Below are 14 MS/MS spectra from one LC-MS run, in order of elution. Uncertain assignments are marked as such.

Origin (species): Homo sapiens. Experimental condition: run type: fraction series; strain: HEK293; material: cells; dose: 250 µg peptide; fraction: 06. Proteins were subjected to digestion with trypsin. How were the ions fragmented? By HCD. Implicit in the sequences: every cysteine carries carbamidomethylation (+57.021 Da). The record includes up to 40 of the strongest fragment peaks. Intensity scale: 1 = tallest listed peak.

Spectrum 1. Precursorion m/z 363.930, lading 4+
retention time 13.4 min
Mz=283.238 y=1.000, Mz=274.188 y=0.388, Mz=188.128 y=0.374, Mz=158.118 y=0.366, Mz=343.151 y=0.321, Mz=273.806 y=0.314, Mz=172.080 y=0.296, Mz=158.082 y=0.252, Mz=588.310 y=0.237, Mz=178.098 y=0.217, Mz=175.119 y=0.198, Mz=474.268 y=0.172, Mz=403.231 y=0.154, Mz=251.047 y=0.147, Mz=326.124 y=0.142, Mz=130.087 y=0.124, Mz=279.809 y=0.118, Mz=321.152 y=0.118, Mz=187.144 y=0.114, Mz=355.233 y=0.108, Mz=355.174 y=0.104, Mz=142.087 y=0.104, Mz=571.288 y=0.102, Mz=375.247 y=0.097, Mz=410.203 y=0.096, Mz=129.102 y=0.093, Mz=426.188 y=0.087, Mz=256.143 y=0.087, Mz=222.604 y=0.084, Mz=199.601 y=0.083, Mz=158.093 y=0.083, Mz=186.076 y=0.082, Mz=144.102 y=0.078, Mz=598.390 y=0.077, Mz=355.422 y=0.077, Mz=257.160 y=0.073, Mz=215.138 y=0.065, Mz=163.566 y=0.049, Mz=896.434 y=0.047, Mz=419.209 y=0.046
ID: (+42.01)-YHTINGHNAEVR
Certainty: 0.99
Competing matches: none found
Elemental formula: C62H93N21O20
Matched intensity: 21%
Matched peaks: {"y2": 274.188, "y5": 588.310, "y1": 175.119, "y4": 474.268, "y3": 403.231, "y5-NH3": 571.288, "y1-NH3": 158.093, "y2-NH3": 257.160, "y8": 896.434}

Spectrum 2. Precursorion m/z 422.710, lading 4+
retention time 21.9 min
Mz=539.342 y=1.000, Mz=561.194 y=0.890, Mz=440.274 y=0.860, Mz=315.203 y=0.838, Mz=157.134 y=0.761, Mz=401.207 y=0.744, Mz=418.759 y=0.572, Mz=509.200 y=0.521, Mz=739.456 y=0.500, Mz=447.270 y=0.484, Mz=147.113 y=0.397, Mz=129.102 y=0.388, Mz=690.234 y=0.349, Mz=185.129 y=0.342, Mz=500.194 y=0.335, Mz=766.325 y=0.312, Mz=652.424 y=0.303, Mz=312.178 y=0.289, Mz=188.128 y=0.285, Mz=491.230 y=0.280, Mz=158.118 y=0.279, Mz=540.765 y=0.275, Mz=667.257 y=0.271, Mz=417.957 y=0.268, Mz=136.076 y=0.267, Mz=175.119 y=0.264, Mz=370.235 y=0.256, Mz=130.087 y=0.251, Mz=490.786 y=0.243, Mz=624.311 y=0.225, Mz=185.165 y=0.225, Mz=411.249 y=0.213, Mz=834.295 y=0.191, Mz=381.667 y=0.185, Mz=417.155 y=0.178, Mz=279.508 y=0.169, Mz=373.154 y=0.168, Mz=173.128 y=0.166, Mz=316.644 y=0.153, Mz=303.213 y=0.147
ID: (+43.01)-QEYDESGPSIVHRK
Certainty: 0.90
Competing matches: none found
Elemental formula: C71H110N22O26
Matched intensity: 49%
Matched peaks: {"y4": 539.342, "b4-H2O": 561.194, "y3": 440.274, "y7++": 418.759, "y6": 739.456, "y8++": 447.270, "y1": 147.113, "y1-H2O": 129.102, "b5-H2O": 690.234, "y5": 652.424, "imm Y": 136.076, "y6++": 370.235, "y1-NH3": 130.087, "y9++": 490.786, "b7-H2O": 834.295, "y7+++": 279.508, "y2": 303.213}

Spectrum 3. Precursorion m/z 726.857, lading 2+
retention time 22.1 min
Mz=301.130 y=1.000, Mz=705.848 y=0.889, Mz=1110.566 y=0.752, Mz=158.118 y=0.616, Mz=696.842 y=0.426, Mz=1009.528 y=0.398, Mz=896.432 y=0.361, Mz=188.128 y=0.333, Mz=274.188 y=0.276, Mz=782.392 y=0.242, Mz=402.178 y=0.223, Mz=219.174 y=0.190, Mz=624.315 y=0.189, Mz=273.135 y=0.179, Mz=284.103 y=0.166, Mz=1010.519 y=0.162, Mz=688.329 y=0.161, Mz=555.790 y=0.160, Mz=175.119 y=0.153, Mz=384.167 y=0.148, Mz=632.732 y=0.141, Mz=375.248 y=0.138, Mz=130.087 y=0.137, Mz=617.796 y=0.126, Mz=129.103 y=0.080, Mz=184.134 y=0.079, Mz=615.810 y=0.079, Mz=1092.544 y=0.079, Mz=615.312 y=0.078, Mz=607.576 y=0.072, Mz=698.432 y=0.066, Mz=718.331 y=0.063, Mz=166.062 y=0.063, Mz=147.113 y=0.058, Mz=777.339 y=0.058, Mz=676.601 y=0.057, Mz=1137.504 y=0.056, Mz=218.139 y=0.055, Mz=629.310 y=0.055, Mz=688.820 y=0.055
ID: (+42.01)-YHTINGHNAEVR
Certainty: 0.90
Competing matches: none found
Elemental formula: C62H93N21O20
Matched intensity: 33%
Matched peaks: {"y10": 1110.566, "y9": 1009.528, "y8": 896.432, "y2": 274.188, "y7": 782.392, "y11++": 624.315, "y10++": 555.790, "y1": 175.119, "y11-NH3++": 615.810, "y10-H2O": 1092.544, "y11-H2O++": 615.312, "precursor-NH3++": 718.331}

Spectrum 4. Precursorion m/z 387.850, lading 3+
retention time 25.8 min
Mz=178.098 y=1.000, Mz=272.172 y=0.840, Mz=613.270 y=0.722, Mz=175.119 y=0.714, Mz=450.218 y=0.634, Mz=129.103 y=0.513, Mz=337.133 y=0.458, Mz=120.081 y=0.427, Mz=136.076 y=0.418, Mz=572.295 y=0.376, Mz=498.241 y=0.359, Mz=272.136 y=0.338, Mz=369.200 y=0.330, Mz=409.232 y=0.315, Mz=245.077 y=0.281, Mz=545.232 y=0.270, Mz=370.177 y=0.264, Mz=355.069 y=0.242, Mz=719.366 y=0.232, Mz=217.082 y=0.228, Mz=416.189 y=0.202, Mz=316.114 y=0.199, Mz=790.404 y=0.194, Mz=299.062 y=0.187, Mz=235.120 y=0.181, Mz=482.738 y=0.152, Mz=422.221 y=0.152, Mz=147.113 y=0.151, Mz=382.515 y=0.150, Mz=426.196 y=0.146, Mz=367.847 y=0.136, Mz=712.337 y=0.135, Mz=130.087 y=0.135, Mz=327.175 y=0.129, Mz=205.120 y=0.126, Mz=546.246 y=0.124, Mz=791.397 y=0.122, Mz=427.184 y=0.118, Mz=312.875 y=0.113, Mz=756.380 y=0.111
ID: (+42.01)-YMIVDEGHR
Certainty: 0.99
Competing matches: none found
Elemental formula: C50H76N14O16S
Matched intensity: 22%
Matched peaks: {"y5": 613.270, "y1": 175.119, "imm Y": 136.076, "y4": 498.241, "y3": 369.200, "y6": 712.337}

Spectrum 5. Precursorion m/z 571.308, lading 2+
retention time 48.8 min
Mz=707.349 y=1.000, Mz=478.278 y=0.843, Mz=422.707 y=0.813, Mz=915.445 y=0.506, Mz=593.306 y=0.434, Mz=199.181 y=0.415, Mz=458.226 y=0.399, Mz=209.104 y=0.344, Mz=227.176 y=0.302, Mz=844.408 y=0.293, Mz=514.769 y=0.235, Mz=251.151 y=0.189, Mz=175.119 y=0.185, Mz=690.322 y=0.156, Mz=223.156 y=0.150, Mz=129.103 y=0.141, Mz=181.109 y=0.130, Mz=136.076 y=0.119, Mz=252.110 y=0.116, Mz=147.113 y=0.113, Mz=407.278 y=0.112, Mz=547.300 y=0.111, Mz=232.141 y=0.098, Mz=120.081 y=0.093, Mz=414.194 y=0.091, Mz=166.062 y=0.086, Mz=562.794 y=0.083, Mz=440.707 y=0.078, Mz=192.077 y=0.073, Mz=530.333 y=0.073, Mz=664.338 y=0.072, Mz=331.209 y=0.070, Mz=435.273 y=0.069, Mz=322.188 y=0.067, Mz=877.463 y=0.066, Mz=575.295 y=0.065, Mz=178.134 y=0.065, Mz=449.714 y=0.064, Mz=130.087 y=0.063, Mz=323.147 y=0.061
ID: ILAHNN(+0.98)FVGR
Certainty: 0.98
Competing matches: none found
Elemental formula: C51H80N16O14
Matched intensity: 83%
Matched peaks: {"y6": 707.349, "y4": 478.278, "y7++": 422.707, "y8": 915.445, "y5": 593.306, "a2": 199.181, "y8++": 458.226, "internal AH": 209.104, "b2": 227.176, "y7": 844.408, "y9++": 514.769, "y1": 175.119, "y6-NH3": 690.322, "internal AH-CO": 181.109, "internal HN": 252.110, "a4": 407.278, "y2": 232.141, "imm F": 120.081, "y7-NH3++": 414.194, "precursor-NH3++": 562.794, "b6": 664.338, "y3": 331.209, "b4": 435.273, "internal LAH": 322.188, "y8-NH3++": 449.714, "internal AHN": 323.147}

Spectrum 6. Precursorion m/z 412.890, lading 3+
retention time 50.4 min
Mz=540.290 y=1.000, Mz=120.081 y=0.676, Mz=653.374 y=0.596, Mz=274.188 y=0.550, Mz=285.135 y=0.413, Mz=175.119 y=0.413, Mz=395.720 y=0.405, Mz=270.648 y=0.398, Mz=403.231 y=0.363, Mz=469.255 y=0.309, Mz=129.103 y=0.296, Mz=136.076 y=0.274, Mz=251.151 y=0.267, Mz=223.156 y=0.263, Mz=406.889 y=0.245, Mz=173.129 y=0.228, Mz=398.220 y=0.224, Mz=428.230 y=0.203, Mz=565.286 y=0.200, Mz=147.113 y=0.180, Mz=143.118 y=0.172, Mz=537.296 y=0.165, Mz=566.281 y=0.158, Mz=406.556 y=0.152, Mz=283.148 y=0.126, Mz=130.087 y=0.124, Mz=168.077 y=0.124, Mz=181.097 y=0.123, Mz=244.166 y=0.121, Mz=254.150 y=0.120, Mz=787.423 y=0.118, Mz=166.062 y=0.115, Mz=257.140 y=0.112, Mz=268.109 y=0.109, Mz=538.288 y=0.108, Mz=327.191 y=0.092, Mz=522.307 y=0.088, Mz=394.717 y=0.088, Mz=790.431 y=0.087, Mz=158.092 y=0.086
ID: QGIFHIHEVR picked at isotope +1
Certainty: 0.90
Competing matches: none found
Elemental formula: C56H86N18O14
Matched intensity: 74%
Matched peaks: {"y4": 540.290, "imm F": 120.081, "y5": 653.374, "y2": 274.188, "internal FH": 285.135, "y1": 175.119, "y6++": 395.720, "y4++": 270.648, "y3": 403.231, "y7++": 469.255, "internal HI": 251.151, "internal HI-CO": 223.156, "precursor-NH3+++": 406.889, "internal IFH": 398.220, "b4-H2O": 428.230, "b5-H2O": 565.286, "precursor-H2O+++": 406.556, "b5-H2O++": 283.148, "b2-H2O": 168.077, "internal FH-CO": 257.140, "y5++": 327.191, "y6": 790.431, "a2": 158.092}

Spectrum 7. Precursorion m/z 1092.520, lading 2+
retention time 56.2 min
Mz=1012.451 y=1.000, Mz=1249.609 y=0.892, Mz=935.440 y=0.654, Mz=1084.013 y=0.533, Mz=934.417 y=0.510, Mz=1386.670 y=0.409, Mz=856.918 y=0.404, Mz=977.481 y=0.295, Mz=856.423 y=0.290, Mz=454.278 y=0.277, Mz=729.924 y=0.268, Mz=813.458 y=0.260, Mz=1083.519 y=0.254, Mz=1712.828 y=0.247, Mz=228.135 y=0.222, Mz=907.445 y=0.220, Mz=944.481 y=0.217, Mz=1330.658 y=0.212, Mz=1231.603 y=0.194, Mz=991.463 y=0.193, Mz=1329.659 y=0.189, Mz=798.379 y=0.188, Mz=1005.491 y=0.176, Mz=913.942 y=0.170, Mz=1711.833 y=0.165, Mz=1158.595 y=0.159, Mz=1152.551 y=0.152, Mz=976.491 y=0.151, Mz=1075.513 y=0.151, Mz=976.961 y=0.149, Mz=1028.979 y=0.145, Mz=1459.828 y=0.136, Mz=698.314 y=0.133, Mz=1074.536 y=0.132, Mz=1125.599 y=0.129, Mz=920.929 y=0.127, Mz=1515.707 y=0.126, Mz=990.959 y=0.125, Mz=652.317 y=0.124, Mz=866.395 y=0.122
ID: GVAMNPVEHPFGGGN(+0.98)HQHIGK
Certainty: 0.50
Competing matches: GVAMNPVEHPFGGGNHQ(+0.98)HIGK 0.50
Positional isomers that this scan does not fully resolve.
Matched peaks (best match): {"y12": 1249.609, "b9": 935.440, "precursor-NH3++": 1084.013, "b18++": 934.417, "y13": 1386.670, "y16++ M+1": 856.918, "y16++": 856.423, "y4": 454.278, "precursor-H2O++": 1083.519, "y16 M+1": 1712.828, "b3": 228.135, "a9": 907.445, "b19++ M+1": 991.463, "b8": 798.379, "y10": 1005.491, "y16": 1711.833, "y11": 1152.551, "y14": 1515.707, "b19++": 990.959, "b7-NH3": 652.317}

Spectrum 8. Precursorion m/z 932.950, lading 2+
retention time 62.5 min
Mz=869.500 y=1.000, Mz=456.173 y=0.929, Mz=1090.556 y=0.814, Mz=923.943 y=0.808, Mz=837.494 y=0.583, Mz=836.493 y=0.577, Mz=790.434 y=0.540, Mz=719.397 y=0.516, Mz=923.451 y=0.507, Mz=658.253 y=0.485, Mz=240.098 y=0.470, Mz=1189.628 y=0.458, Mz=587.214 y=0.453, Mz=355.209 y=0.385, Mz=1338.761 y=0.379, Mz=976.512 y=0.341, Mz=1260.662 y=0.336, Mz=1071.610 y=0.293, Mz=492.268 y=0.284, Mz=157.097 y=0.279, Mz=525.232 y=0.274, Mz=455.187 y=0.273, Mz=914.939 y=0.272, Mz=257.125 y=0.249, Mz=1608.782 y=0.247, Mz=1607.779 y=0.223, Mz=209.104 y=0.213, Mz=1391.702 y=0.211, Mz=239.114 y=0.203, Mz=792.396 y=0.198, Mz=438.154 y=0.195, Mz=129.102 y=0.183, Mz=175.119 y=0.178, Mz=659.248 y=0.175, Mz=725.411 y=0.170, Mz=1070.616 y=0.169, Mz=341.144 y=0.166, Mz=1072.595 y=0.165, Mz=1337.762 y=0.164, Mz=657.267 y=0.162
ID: QQTDMAVNWAGGLHHAK picked at isotope +1
Certainty: 0.90
Competing matches: none found
Elemental formula: C80H122N26O24S
Matched intensity: 65%
Matched peaks: {"b4-NH3": 456.173, "y10": 1090.556, "precursor-NH3++": 923.943, "y8": 790.434, "y7": 719.397, "precursor-H2O++": 923.451, "b6-NH3": 658.253, "b2-NH3": 240.098, "y11": 1189.628, "b5-NH3": 587.214, "y3": 355.209, "y9": 976.512, "y12": 1260.662, "y4": 492.268, "b4-H2O": 455.187, "b2": 257.125, "y15 M+1": 1608.782, "y15": 1607.779, "internal HA": 209.104, "y13": 1391.702, "b2-H2O": 239.114, "y1-H2O": 129.102, "b3-NH3": 341.144, "b6-H2O": 657.267}

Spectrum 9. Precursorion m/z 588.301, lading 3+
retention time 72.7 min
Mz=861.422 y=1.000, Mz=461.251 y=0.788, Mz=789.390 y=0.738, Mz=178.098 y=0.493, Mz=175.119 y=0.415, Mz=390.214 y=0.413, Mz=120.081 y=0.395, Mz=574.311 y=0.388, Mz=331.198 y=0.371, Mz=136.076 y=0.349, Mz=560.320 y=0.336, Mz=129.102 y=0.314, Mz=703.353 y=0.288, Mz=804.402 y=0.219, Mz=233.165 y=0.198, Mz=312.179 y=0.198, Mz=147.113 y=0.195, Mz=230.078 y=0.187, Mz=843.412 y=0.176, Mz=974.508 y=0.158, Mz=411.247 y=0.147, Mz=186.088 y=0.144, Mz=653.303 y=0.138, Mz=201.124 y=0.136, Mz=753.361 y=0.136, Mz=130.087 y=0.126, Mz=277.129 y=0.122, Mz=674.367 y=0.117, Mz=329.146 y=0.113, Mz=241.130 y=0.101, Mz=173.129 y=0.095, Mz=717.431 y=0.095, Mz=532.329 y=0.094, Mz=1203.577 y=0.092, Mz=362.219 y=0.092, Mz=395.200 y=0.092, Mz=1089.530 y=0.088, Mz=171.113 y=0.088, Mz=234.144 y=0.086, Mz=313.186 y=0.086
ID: (+42.01)-YAIAVNDLGTEYVHR
Certainty: 0.90
Competing matches: none found
Elemental formula: C79H119N21O25
Matched intensity: 40%
Matched peaks: {"y7": 861.422, "y1": 175.119, "y4": 574.311, "imm Y": 136.076, "y5": 703.353, "y6": 804.402, "y2": 312.179, "internal ND": 230.078, "y7-H2O": 843.412, "y8": 974.508, "y3": 411.247, "internal VND": 329.146, "y10": 1203.577, "y9": 1089.530, "internal AV": 171.113}

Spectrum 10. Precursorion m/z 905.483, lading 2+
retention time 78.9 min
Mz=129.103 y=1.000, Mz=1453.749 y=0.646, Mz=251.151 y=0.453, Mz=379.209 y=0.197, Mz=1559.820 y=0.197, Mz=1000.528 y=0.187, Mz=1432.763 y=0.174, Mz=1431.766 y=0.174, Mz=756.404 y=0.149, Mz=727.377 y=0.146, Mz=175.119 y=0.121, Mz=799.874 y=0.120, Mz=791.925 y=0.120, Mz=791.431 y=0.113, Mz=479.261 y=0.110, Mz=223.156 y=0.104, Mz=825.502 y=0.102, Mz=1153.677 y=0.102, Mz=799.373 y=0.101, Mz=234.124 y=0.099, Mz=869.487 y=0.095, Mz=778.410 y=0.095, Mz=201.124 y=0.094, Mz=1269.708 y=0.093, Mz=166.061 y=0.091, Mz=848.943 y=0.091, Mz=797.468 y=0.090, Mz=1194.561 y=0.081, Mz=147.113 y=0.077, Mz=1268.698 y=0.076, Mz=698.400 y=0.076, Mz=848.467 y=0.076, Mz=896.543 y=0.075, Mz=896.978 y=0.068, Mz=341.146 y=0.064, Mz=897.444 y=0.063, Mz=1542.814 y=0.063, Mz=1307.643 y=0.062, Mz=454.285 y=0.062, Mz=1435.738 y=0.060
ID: DLKPENIMLSSQGHIK
Certainty: 0.90
Competing matches: none found
Elemental formula: C78H132N22O25S
Matched intensity: 48%
Matched peaks: {"y1-H2O": 129.103, "y13": 1453.749, "y9": 1000.528, "y7": 756.404, "y13++": 727.377, "y14++ M+1": 791.925, "y14++": 791.431, "y8": 869.487, "a2": 201.124, "y1": 147.113, "precursor-NH3++": 896.978, "internal PEN": 341.146, "y4": 454.285, "y13-H2O": 1435.738}
Apparently also in the isolation window: LHQYDGSIVVIQNPAR, charge 2, m/z 905.48; its peaks: y1 175.119, b2 251.151, b3 379.209, y6 698.400, y7 797.468, y11 1153.677, y12 1268.698, y13 1431.766, y14 1559.820

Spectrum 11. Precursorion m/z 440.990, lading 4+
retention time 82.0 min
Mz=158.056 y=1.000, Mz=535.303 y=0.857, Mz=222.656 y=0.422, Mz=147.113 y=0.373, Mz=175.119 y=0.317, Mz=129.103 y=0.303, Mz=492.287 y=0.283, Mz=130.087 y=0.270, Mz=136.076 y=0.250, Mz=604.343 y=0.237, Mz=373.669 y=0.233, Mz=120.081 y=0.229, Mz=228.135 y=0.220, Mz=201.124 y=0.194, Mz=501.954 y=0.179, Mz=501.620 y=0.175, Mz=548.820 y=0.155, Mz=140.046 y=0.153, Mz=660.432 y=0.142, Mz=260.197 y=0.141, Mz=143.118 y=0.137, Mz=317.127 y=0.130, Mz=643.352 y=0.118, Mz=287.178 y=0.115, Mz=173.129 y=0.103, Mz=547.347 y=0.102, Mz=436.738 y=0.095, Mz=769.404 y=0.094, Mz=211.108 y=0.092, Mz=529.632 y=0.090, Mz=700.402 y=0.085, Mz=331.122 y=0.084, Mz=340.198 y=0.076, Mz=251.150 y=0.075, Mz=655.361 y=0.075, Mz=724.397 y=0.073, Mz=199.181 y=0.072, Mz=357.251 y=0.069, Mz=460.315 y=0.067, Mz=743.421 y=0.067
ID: (+42.01)-DTSLYRPALEELRR
Certainty: 0.60
Competing matches: KKAACIAEQYHTVLK picked at isotope +1 0.20; other 0.20
The evidence is split between these peptides.
Matched peaks (best match): {"y13+++": 535.303, "y3++": 222.656, "y1": 175.119, "y8++": 492.287, "imm Y": 136.076, "y12+++ M+1": 501.954, "y12+++": 501.620, "y10-NH3++": 643.352, "y4++": 287.178, "y12-NH3++": 743.421}

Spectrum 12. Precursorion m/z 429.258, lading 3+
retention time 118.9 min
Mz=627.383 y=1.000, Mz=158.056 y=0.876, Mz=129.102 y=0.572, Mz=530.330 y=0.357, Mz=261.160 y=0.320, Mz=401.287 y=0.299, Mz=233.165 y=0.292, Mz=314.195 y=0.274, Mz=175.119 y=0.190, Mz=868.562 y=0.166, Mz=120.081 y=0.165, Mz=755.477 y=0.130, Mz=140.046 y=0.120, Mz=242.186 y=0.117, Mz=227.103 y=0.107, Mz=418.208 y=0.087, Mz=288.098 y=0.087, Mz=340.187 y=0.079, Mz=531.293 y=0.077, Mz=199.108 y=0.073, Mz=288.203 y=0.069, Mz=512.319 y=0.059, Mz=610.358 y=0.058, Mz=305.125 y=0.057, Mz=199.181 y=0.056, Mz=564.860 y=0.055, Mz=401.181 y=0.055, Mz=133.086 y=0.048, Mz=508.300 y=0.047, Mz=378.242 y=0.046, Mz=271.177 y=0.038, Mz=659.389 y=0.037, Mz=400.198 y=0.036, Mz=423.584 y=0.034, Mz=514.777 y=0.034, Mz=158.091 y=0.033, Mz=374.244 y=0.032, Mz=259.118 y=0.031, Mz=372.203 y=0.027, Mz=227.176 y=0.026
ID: (+42.01)-DFLLKPELLR
Certainty: 0.90
Competing matches: none found
Elemental formula: C61H100N14O16
Matched intensity: 65%
Matched peaks: {"y5": 627.383, "y4": 530.330, "internal FL": 261.160, "y3": 401.287, "internal FL-CO": 233.165, "y5++": 314.195, "y1": 175.119, "y7": 868.562, "imm F": 120.081, "y6": 755.477, "internal LK": 242.186, "internal PE": 227.103, "internal PEL": 340.187, "internal PE-CO": 199.108, "y2": 288.203, "y4-H2O": 512.319, "y5-NH3": 610.358, "internal LL-CO": 199.181, "y9++": 564.860, "y6++": 378.242, "y2-NH3": 271.177, "precursor-NH3+++": 423.584, "y1-NH3": 158.091, "internal FLL": 374.244, "internal LL": 227.176}

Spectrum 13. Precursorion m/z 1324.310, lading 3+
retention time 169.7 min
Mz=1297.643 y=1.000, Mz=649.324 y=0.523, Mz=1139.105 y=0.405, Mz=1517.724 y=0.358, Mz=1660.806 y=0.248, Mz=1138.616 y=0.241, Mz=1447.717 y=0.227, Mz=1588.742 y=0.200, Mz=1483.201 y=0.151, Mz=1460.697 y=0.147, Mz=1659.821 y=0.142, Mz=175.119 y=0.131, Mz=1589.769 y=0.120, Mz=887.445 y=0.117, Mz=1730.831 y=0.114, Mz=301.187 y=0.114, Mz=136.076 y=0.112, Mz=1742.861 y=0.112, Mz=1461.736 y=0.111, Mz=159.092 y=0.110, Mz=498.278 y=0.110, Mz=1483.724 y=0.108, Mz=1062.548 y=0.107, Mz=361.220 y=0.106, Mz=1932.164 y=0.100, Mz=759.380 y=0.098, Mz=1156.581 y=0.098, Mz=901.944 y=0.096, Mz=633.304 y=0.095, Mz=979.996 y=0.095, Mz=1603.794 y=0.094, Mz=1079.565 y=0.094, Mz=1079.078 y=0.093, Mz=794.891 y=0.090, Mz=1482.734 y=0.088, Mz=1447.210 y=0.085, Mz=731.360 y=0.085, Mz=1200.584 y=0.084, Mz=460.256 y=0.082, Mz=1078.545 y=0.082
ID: LTSWYLN(+0.98)QAGGDLGHLASAAAAAAAAGYPGQQQNFHSVR
Certainty: 0.55
Competing matches: LTSWYLNQ(+0.98)AGGDLGHLASAAAAAAAAGYPGQQQNFHSVR 0.35; other 0.10
Positional isomers that this scan does not fully resolve.
Matched peaks (best match): {"y11": 1297.643, "y11++": 649.324, "y13": 1517.724, "y34++": 1660.806, "y30++ M+1": 1447.717, "y14": 1588.742, "y12": 1460.697, "y15": 1659.821, "y1": 175.119, "y7": 887.445, "y16": 1730.831, "imm Y": 136.076, "imm W": 159.092, "y4": 498.278, "y3": 361.220, "y6": 759.380, "b24++": 1156.581, "b5-H2O": 633.304, "y14++": 794.891, "y31++": 1482.734, "y30++": 1447.210, "y10": 1200.584}

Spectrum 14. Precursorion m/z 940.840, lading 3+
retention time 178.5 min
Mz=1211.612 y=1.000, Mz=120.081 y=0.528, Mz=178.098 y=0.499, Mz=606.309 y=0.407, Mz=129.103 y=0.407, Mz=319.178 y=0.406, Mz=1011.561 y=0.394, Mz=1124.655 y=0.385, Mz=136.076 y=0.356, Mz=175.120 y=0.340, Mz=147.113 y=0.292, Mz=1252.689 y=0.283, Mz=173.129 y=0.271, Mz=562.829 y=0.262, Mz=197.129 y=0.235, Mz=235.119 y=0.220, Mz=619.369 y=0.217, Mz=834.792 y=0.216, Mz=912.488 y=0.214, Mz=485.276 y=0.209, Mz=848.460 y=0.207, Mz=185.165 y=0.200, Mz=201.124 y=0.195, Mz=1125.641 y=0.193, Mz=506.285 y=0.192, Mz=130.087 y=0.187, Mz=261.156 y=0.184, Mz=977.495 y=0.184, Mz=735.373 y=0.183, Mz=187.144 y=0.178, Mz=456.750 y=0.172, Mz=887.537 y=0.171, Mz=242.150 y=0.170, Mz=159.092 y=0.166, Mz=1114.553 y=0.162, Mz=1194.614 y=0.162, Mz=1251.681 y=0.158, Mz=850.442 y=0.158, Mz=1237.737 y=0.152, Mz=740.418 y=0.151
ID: (+42.01)-YLPPATQVVLISATLPHEILEMTNK
Certainty: 0.99
Competing matches: none found
Elemental formula: C129H210N30O38S
Matched intensity: 54%
Matched peaks: {"y10": 1211.612, "y10++": 606.309, "y1-H2O": 129.103, "b9": 1011.561, "b10": 1124.655, "imm Y": 136.076, "y1": 147.113, "internal IS-CO": 173.129, "internal PH": 235.119, "y23+++": 834.792, "b8": 912.488, "y7": 848.460, "internal IS": 201.124, "y1-NH3": 130.087, "y2": 261.156, "y8": 977.495, "y6": 735.373, "y9": 1114.553, "y23++": 1251.681, "b11": 1237.737}